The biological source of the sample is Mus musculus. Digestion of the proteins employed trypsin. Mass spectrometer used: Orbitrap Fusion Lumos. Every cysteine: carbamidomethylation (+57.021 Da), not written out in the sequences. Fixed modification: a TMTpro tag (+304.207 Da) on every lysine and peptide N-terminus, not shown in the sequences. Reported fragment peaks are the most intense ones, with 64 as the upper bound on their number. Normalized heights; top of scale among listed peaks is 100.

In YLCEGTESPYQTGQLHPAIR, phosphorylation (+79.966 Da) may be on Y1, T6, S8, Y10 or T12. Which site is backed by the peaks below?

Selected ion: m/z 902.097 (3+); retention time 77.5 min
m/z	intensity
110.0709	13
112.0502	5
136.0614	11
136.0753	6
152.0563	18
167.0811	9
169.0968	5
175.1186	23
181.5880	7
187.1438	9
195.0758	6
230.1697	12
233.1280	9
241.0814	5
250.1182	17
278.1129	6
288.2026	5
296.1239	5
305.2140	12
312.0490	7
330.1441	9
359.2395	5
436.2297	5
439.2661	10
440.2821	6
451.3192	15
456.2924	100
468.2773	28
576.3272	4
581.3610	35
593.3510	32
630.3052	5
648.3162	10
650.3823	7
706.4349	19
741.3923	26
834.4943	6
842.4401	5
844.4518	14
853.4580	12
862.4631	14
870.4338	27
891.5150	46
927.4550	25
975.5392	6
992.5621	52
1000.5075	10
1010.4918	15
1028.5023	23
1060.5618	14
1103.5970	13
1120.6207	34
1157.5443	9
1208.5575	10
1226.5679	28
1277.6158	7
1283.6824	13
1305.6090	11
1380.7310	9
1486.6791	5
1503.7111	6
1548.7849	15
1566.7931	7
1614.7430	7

So it is S8: YLCEGTES(+79.97)PYQTGQLHPAIR. The ions b6 at 1028.5023 and b7 at 1157.5443 fit S8 and not T6. It is S8, and not Y10, that fits y11 at 1283.6824 and y12 at 1380.7310. Take y9 at 992.5621, y10 at 1120.6207 and y11 at 1283.6824: this evidence fits S8 and not T12.

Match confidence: very high
Matched peaks: y1 175.12; y2 288.20; y3 359.24; y4 456.29; y5 593.35; y6 706.43; y7 834.49; y8 891.52; y9 992.56; y10 1120.62; y11 1283.68; y12 1380.73; b1 468.28; b2 581.36; b3 741.39; b4 870.43; b5 927.46; b6 1028.50; b7 1157.54; y4-NH3 439.27; y5-NH3 576.33; y9-NH3 975.54; y10-NH3 1103.60; b6-H2O 1010.49; b8-H3PO4 1226.57; b10-H3PO4 1486.68; b11-H3PO4 1614.74; a1 440.28; a4 842.44; a6 1000.51; int(PA) 169.10; int(GQLH) 436.23; H immonium 110.07; Y immonium 136.08; cleaved tag 305.21